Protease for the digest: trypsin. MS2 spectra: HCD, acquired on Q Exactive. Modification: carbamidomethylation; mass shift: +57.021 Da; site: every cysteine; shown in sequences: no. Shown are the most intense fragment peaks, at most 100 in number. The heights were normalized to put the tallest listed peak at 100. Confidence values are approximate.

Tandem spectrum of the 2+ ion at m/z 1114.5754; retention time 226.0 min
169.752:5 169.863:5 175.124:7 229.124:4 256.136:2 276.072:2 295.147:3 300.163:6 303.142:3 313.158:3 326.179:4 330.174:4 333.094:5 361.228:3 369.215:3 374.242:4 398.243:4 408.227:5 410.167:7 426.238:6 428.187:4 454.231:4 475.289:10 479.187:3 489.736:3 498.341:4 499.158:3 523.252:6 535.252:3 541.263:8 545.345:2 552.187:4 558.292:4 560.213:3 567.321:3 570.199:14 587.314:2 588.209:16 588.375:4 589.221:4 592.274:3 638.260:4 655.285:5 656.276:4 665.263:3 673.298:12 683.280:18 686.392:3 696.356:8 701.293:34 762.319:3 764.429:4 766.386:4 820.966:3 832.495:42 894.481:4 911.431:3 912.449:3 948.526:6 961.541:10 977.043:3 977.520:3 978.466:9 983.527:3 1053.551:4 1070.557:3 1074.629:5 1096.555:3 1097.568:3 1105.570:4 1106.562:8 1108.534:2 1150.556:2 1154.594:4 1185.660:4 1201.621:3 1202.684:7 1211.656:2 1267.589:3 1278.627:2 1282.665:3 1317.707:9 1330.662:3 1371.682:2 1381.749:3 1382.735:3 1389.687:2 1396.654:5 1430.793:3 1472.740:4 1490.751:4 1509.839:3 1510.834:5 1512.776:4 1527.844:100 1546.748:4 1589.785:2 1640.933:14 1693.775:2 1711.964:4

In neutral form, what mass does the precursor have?
(m/z − 1.00728) × 2 = 2227.136 Da.

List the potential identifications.
1. CDGPSALPLDQLEPFLTQVK | 90%

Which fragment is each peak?
| m/z | ion |
|---|---|
| 374.24 | y3 |
| 475.29 | y4 |
| 588.38 | y5 |
| 832.50 | y7 |
| 961.54 | y8 |
| 1074.63 | y9 |
| 1202.68 | y10 |
| 1317.71 | y11 |
| 1430.79 | y12 |
| 1527.84 | y13 |
| 764.43 | y13(2+) |
| 1640.93 | y14 |
| 820.97 | y14(2+) |
| 1711.96 | y15 |
| 948.53 | y17(2+) |
| 977.04 | y18(2+) |
| 588.21 | b6 |
| 701.29 | b7 |
| 911.43 | b9 |
| 1267.59 | b12 |
| 1396.65 | b13 |
| 1185.66 | y10-17 |
| 1509.84 | y13-18 |
| 1510.83 | y13-17 |
| 499.16 | b5-18 |
| 570.20 | b6-18 |
| 683.28 | b7-18 |
| 560.21 | a6 |
| 673.30 | a7 |
| 1105.57 | precursor-18(2+) |
| 369.22 | internal-PSAL |
| 454.23 | internal-PLDQ |
| 686.39 | internal-PFLTQV |
| 696.36 | internal-PLDQLE |

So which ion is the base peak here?
Assignment for m/z 1527.844: y13, i.e. the last 13 residues (PLDQLEPFLTQVK), charge 1+.